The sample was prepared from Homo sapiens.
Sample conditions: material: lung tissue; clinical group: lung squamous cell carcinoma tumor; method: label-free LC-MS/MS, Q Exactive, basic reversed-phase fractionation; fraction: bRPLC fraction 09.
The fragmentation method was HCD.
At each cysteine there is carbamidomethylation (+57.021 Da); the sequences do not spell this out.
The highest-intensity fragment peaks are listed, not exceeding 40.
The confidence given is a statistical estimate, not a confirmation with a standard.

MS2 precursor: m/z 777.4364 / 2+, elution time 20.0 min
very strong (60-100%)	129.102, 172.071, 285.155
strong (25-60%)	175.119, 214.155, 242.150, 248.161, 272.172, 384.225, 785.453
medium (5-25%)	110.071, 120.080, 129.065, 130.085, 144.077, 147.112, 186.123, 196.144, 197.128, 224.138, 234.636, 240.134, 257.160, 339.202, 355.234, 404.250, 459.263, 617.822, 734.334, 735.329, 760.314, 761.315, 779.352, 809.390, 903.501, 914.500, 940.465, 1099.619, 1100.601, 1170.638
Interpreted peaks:
147.112	y(1) +K
248.161	y(2) +T
404.250	y(4) +GV
785.453	y(8)
914.500	y(9) +E
1099.619	y(11) +GK
1170.638	y(12) +A
172.071	b(1) +(+43.01)-Q
285.155	b(2) +L
384.225	b(3) +V
129.102	y(1)-18
130.085	y(1)-17
144.077	a(1)
257.160	a(2)
129.065	internal-AG
186.123	internal-GK
Match: (+43.01)-QLVAGKEPANVGVTK
Chance of being right: 99%
Alternative assignments: none close
Modified residues: carbamylation on the N-terminus | Error: +0.6 ppm | Share of listed intensity explained: 56% | From protein: Tubulin polymerization-promoting protein family member 3 (TPPP3, Q9BW30) | Species: Homo sapiens | Order not shown by the fragments: G5-K6, P8-V11, G12-V13